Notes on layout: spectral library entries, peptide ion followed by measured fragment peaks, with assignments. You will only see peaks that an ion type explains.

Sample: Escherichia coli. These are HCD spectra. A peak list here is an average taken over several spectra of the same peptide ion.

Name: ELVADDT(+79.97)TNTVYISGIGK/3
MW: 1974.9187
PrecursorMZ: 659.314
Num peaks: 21
204.1342 44 y2
215.1389 67 a2
225.1232 14 b2-H2O
243.1337 100 b2
286.1399 16 internal VAD
302.0975 16 internal ADD
317.2181 7 y3
324.1915 37 b3-H2O
342.2019 38 b3
374.2392 23 y4
395.2286 10 b4-H2O
401.1663 11 internal VADD
413.2392 9 b4
461.2711 68 y5
574.3557 30 y6
625.2799 11 b6-H2O
737.4181 52 y7
836.4871 17 y8
937.5335 23 y9
1051.5775 25 y10
1152.6268 40 y11
How sure: 85%
Close rivals: ELVADDTT(+79.97)NTVYISGIGK (prob. 15%)

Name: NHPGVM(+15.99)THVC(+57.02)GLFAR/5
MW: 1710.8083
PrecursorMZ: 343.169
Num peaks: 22
155.0815 13 internal PG
158.0924 9 y1-NH3
171.1128 12 internal GL
175.1191 40 y1
197.1154 8 y3++
224.1141 7 a2
229.1305 7 y2-NH3
235.0827 35 b2-NH3
237.1349 9 internal HV
239.1119 8 internal TH
246.1561 42 y2
252.1092 68 b2
376.1978 6 y3-NH3
393.2245 100 y3
406.1835 25 b4
480.2477 8 y8++
487.2400 8 b5-H2O
505.2520 15 b5
530.7718 6 y9++
563.3310 7 y5
723.3606 18 y6
822.4294 16 y7
How sure: 99%

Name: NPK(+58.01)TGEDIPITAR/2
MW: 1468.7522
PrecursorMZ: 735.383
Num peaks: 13
175.1192 20 y1
184.1083 13 a2
246.1577 6 y2
347.2037 10 y3
380.1925 16 b3-H2O
481.2419 6 b4-H2O
557.3416 54 y5
670.4254 43 y6
785.4518 16 y7
914.4942 10 y8
971.5167 69 y9
1054.5569 10 y10-H2O
1072.5649 100 y10
How sure: 99%